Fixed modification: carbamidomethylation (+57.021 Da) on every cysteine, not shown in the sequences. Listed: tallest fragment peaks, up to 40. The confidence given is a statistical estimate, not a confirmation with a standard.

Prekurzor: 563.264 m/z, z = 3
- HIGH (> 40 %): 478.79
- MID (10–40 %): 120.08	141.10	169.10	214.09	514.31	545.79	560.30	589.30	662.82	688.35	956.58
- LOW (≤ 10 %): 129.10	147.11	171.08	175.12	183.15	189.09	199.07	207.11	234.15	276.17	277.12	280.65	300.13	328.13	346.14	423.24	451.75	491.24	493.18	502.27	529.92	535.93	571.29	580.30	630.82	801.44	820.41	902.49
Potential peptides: {"ESFM[Oxidation]SSTTLQHFTR": "high, 99%"}
Calculated monoisotopic mass: 1686.7672 Da
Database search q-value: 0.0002
Protein match: Uncharacterized protein (WBGene00104946, A0A8R1YFW3)
Residues: 241-254
Protein's organism: Pristionchus pacificus
Observed mass: 1686.770 Da
Fragment assignments: 175.12 is y1; 276.17 is y2; 423.24 is y3; 560.30 is y4; 280.65 is y4++; 688.35 is y5; 801.44 is y6; 902.49 is y7; 451.75 is y7++; 502.27 is y8++; 545.79 is y9++; 589.30 is y10++; 662.82 is y11++; 491.24 is y12+++; 580.30 is y10-H2O++; 630.82 is y11-CH4SO++; 199.07 is b2-H2O; 346.14 is b3-H2O; 493.18 is b4-H2O; 189.09 is a2; 120.08 is immonium F

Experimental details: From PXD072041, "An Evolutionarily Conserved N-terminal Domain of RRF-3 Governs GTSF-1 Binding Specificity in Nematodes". The study covers Caenorhabditis briggsae and Pristionchus pacificus. The study tests whether the nematode GTSF-1 binds the RNA-dependent RNA polymerase RRF-3, rather than PIWI, across nematode species, and maps the binding domain. Immunoprecipitation with mass spectrometry of GTSF-1 from gravid adult lysates of C. briggsae and P. pacificus was compared with rabbit IgG control pull-downs or gtsf-1 deletion animals, with 4 biological replicates. Sample details: material: whole animals (gravid adults); genotype: wild type; treatment: IgG control (rabbit IgG); time: adult; extract: immunoprecipitation. Proteins were subjected to digestion with trypsin. How were the spectra acquired? On Q Exactive Plus, using HCD.